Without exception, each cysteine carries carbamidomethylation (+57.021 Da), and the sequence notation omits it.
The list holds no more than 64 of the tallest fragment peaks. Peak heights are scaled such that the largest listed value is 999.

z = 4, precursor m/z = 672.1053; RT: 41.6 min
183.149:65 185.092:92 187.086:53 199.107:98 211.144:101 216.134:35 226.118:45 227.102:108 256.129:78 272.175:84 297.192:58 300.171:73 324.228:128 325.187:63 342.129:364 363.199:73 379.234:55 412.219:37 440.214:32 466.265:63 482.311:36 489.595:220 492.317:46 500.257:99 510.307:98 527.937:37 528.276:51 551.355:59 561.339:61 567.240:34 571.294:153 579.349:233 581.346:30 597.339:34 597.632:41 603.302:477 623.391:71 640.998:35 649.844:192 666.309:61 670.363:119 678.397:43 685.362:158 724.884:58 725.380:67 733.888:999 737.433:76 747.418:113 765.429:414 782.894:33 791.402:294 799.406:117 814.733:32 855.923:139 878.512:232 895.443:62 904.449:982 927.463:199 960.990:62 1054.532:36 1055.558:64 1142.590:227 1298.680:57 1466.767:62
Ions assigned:
mz,ion
363.20,y(3)
500.26,y(4)
571.29,y(5)
670.36,y(6)
799.41,y(7)
927.46,y(8)
1055.56,y(9)
1142.59,y(10)
1298.68,y(12)
649.84,y(12)²⁺
685.36,y(13)²⁺
1466.77,y(14)
733.89,y(14)²⁺
489.60,y(14)³⁺
791.40,y(15)²⁺
527.94,y(15)³⁺
855.92,y(16)²⁺
904.45,y(17)²⁺
603.30,y(17)³⁺
960.99,y(18)²⁺
641.00,y(18)³⁺
185.09,b(2)
256.13,b(3)
466.27,b(5)
579.35,b(6)
765.43,b(7)
878.51,b(8)
724.88,y(14)-H2O²⁺
725.38,y(14)-NH3²⁺
782.89,y(15)-NH3²⁺
895.44,y(17)-H2O²⁺
561.34,b(6)-H2O
747.42,b(7)-H2O
551.36,a(6)
737.43,a(7)
183.15,int(PL-CO)
199.11,int(PE-CO)
211.14,int(PL)
216.13,int(SK)
226.12,int(PAG)
227.10,int(PE)
272.18,int(LW-CO)
300.17,int(LW)
324.23,int(PLL)
325.19,int(PAGV)
342.13,int(PED)
379.23,int(PAPL)
412.22,int(PAGVS)
492.32,int(PAPLL)
510.31,int(PLLW)
567.24,int(PEDPAG)
623.39,int(PLLWI)
678.40,int(PAPLLW)
528.28,y(15)³⁺ iso1
Best match: SPAPLLWIPEDPAGVSKQEVAHTSR
Probability correct: 0.99
Lower-ranked matches: n/a
Monoisotopic mass: 2684.3922 Da; Intensity explained: 95%; Bonds covered: 19 of 24; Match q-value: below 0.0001; Organism: Chaetomium thermophilum; Neutral mass: 2684.392 Da

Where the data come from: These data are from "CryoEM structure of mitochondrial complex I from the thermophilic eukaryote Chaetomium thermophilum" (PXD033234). The biological source of the sample is Thermochaetoides thermophila. The sample: material: purified mitochondrial complex I. The digest was prepared with trypsin. MS2 spectra: HCD, acquired on Orbitrap Fusion Lumos.